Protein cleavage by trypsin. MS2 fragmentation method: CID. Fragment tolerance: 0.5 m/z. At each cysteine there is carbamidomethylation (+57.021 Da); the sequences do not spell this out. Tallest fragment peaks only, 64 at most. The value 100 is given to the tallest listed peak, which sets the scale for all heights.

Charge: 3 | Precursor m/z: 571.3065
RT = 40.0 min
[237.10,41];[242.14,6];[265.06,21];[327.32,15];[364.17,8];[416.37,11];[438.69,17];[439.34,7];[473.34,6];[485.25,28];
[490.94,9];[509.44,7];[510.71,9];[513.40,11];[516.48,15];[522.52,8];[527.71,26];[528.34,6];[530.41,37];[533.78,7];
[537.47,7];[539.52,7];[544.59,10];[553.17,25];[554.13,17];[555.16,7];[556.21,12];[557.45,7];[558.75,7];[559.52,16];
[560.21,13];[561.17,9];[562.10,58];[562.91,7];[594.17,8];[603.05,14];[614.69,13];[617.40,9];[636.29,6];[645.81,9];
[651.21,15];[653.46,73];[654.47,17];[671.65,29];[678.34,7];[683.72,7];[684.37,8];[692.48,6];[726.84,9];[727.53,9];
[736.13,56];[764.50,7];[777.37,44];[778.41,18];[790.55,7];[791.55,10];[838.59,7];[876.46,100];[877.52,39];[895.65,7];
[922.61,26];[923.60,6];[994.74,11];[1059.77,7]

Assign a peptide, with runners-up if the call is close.
LQEHAIVMHPAPVNR
Assignment confidence: very high, 99%
Also possible: none

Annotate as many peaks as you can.
485.25: y4; 556.21: y5; 653.46: y6; 327.32: y6++; 790.55: y7; 510.71: y9++; 603.05: y11++; 671.65: y12++; 736.13: y13++; 533.78: y14+++; 242.14: b2; 692.48: b6; 791.55: b7; 922.61: b8; 1059.77: b9; 530.41: b9++; 614.69: b11++; 654.47: y6 13C; 923.60: b8 13C

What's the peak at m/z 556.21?
The peak at m/z 556.21 comes from y5, that is, the last 5 residues (APVNR), charge 1+.

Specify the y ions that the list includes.
y4, y5, y6, y7, y9, y11, y12, y13 and y14.

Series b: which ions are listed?
b2, b6, b7, b8, b9 and b11.

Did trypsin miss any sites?
It has none.